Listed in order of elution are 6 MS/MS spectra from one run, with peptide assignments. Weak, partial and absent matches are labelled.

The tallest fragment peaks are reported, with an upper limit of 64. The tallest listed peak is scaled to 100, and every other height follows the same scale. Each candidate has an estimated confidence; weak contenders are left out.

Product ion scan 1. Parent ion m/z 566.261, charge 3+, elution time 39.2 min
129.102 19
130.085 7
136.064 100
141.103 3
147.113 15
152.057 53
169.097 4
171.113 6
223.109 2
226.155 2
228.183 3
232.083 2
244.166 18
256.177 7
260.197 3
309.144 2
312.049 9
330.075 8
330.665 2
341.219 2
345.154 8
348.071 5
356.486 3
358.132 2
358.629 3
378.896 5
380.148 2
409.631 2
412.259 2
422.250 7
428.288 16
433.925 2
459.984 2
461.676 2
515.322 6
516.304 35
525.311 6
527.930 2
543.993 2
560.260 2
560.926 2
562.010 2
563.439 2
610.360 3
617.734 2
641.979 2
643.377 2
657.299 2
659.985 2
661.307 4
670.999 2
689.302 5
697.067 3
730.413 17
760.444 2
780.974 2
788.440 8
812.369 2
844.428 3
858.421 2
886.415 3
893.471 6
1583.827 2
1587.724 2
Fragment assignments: 129.102 y(1)-H2O | 130.085 y(1)-NH3 | 147.113 y(1) | 260.197 y(2) | 358.132 b(6)-H2O^2 | 358.629 b(6)-NH3^2 | 428.288 y(4) | 515.322 y(5) | 560.260 precursor-H2O^3 | 643.377 y(6) | 730.413 y(7) | 893.471 y(8)
Call: QKS(ph)DHGAYSQSPAIK - 0.90; else QKSDHGAY(ph)SQSPAIK - 0.05
These differ only in where the modification sits.

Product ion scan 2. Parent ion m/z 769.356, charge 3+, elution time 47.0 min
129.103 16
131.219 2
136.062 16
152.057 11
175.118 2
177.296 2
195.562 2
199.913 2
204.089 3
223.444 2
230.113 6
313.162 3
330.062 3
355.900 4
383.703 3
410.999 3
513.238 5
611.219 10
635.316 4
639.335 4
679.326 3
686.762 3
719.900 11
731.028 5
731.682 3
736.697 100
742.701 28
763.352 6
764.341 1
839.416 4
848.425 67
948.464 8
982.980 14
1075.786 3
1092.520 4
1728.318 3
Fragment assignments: 175.118 y(1) | 313.162 b(3)-H3PO4 | 383.703 b(7)-H3PO4^2 | 513.238 b(5)-H3PO4 | 611.219 b(5) | 635.316 y(6) | 679.326 b(12)^2 | 736.697 precursor-H3PO4^3 | 763.352 precursor-H2O^3 | 764.341 y(7) | 839.416 y(16)-H2O^2 | 848.425 y(16)^2 | 948.464 y(18)^2 | 982.980 y(19)-H3PO4^2
Call: SRS(ph)AEPRPELGPGQETGTNSR - 0.80; else S(ph)RSAEPRPELGPGQETGTNSR - 0.10
These differ only in where the modification sits.

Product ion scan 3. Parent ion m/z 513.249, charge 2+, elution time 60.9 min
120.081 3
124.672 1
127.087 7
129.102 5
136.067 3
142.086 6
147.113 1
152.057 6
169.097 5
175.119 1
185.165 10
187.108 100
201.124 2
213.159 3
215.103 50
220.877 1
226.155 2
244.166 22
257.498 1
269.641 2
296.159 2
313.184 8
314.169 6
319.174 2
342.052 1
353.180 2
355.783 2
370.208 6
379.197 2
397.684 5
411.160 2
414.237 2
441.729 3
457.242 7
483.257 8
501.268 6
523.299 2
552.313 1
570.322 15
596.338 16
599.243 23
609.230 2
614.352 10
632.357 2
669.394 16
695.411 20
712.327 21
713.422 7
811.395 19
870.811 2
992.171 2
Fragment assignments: 129.102 y(1)-H2O | 147.113 y(1) | 185.165 internal VL-CO | 187.108 a(2) | 201.124 internal LS | 213.159 internal VL | 215.103 b(2) | 226.155 y(2)-H2O | 244.166 y(2) | 296.159 b(3)-H2O | 313.184 y(3)-H3PO4 | 314.169 b(3) | 397.684 y(7)-NH3^2 | 411.160 y(3) | 414.237 y(4)-H3PO4 | 501.268 y(5)-H3PO4 | 599.243 y(5) | 614.352 y(6)-H3PO4 | 712.327 y(6) | 713.422 y(7)-H3PO4 | 811.395 y(7)
Call: DVVLSTS(ph)PK - 0.98

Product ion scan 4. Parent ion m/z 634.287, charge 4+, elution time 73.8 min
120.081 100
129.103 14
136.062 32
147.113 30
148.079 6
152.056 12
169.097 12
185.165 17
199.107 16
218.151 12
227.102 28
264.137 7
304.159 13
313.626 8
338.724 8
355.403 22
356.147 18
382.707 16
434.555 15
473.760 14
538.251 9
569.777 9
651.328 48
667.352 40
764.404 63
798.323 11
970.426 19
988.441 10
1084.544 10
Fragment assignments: 120.081 imm F | 129.103 y(1)-H2O | 147.113 y(1) | 169.097 b(2) | 199.107 internal PE-CO | 218.151 y(2) | 227.102 internal PE | 356.147 internal PEE | 382.707 y(7)^2 | 473.760 y(9)-H3PO4^2 | 651.328 y(12)-H3PO4^2 | 667.352 y(6) | 764.404 y(7) | 970.426 b(10)-H2O | 988.441 b(10)
Call: APVPSTC(cam)SSTFPEELS(ph)PPSHQAK - 0.90

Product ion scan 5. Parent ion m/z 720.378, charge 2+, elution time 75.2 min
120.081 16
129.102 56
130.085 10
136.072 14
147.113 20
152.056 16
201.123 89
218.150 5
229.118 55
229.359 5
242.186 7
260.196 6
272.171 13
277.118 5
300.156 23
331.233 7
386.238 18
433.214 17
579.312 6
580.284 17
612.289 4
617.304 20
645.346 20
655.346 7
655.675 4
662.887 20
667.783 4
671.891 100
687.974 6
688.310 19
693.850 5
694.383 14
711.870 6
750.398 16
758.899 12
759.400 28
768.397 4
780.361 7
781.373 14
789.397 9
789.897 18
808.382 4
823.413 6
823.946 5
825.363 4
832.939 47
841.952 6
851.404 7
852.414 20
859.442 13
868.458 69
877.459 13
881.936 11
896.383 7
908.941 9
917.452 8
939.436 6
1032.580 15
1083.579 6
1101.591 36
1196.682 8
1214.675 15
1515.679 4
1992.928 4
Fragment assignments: nothing assigned
Call: unknown

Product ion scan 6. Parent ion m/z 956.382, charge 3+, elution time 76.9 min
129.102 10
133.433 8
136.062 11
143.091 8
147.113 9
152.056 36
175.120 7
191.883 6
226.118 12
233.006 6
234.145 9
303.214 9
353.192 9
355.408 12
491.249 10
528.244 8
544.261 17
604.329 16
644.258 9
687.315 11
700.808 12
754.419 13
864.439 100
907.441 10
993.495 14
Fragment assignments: 129.102 y(1)-H2O | 147.113 y(1) | 226.118 internal PQ | 234.145 y(2) | 491.249 y(4) | 604.329 y(5) | 864.439 y(7) | 993.495 y(8)
Call: LPQQDHT(ph)TTTDS(ph)EMEEPYLQESK - 0.15; else LPQQDHTT(ph)TTDS(ph)EMEEPYLQESK - 0.15; else LPQQDHTTT(ph)TDS(ph)EMEEPYLQESK - 0.15; else LPQQDHTTTT(ph)DS(ph)EMEEPYLQESK - 0.10; else something unlisted - 0.45
These differ only in where the modification sits.

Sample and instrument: Biological source: Homo sapiens. Recorded for this sample: strain: Nalm-6; material: leukaemia cells isolated from co-culture; health: acute lymphoblastic leukaemia; medium: RPMI 1640 with 10% FBS; extract: phosphopeptides (TiO2 enrichment). For digestion, trypsin was used. Instrument | Q Exactive.